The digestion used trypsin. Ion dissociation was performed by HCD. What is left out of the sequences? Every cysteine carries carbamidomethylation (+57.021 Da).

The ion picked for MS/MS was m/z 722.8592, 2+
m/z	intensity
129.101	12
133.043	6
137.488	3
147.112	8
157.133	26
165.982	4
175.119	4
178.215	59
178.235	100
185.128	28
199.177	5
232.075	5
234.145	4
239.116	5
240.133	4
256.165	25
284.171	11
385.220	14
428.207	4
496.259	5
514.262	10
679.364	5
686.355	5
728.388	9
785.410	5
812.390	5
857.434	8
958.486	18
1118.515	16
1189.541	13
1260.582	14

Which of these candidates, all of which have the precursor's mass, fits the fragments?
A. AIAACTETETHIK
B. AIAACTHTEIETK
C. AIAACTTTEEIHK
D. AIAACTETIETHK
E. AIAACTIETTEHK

Answer: D, AIAACTETIETHK. b and y ions matched in the spectrum: 9 for A, 8 for B, 9 for C, 12 for D and 10 for E.

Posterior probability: 99%
Peak annotations: 129.10 is y1-H2O; 133.04 is Imm-C(cam); 147.11 is y1; 157.13 is a2; 185.13 is b2; 232.08 is int. AC; 239.12 is int. TH; 256.17 is b3; 284.17 is y2; 385.22 is y3; 514.26 is y4; 728.39 is y6; 857.43 is y7; 958.49 is y8; 1118.52 is y9; 1189.54 is y10; 1260.58 is y11